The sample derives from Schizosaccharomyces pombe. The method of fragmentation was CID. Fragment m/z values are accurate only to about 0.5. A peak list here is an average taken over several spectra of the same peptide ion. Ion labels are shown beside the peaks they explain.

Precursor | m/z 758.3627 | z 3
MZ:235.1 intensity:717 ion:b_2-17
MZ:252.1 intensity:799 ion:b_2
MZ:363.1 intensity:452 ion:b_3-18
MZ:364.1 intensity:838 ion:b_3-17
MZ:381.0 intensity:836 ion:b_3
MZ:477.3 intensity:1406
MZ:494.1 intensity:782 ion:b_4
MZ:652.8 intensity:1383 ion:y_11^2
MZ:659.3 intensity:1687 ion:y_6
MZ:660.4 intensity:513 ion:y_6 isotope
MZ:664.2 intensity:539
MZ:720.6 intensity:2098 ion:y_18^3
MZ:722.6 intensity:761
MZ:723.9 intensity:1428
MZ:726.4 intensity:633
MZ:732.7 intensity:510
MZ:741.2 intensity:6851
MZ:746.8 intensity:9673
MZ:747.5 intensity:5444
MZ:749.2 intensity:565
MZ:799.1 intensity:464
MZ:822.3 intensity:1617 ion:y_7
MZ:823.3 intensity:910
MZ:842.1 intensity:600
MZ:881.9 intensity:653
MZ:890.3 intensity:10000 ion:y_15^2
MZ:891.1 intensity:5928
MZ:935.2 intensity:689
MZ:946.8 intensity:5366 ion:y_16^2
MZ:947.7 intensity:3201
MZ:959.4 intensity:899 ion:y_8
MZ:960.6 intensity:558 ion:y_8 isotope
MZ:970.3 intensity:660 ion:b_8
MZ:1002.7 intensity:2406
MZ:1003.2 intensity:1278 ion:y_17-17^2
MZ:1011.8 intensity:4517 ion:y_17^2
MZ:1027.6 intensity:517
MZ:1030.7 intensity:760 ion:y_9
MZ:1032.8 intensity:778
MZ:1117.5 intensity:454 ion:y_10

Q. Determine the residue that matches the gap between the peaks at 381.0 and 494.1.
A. The separation is 113.1, consistent with leucine or isoleucine (L/I) at residue mass 113.1.

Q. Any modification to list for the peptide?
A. No, none.

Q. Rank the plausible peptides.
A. NHELPYSEWSAHYSALVNR, 99%

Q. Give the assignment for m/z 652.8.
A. m/z 652.8 is labelled y_11^2, which refers to the last 11 residues (WSAHYSALVNR), charge 2+.

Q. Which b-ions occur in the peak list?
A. b2, b3, b4 and b8.